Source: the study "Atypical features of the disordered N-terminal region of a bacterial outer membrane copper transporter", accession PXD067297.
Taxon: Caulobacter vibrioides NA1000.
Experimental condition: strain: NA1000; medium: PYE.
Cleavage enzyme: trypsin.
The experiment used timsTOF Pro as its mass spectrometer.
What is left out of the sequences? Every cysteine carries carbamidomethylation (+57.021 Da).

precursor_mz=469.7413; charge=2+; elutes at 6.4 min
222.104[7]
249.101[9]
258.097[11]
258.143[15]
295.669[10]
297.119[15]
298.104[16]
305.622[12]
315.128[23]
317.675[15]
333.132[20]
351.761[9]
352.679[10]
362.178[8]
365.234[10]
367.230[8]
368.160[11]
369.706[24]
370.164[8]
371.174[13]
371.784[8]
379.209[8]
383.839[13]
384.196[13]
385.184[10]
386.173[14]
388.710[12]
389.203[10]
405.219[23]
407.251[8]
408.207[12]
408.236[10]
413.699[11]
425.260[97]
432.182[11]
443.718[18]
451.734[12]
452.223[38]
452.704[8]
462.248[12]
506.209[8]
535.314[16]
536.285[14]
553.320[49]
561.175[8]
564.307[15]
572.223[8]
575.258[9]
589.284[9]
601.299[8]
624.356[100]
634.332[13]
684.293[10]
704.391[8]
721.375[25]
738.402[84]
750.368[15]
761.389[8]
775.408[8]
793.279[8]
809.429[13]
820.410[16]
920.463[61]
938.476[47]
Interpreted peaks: 425.26 [y3 +HLR], 553.32 [y4 +Q], 624.36 [y5 +A], 738.40 [y6 +N], 369.71 [y6^2], 809.43 [y7 +A], 405.22 [y7^2], 315.13 [b3 +EAN], 386.17 [b4 +A], 407.25 [y3-H2O], 408.24 [y3-NH3], 536.29 [y4-NH3], 721.38 [y6-NH3], 297.12 [b3-H2O], 298.10 [b3-NH3], 368.16 [b4-H2O], 938.48 [p], 379.21 [internal QHL], 385.18 [internal ANAQ]
First choice: EANAQHLR, 0.99
Modified residues: none | Molecular formula: C38H63N15O13 | Theoretical neutral mass: 937.4730 Da | Cleavages seen: 5 of 7 | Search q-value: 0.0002 | Protein match: Nitrogen regulatory IIA protein (CCNA_03710, A0A0H3CDT8) | Neutral mass: 937.468 Da | Residues the ladder does not order: H6-R8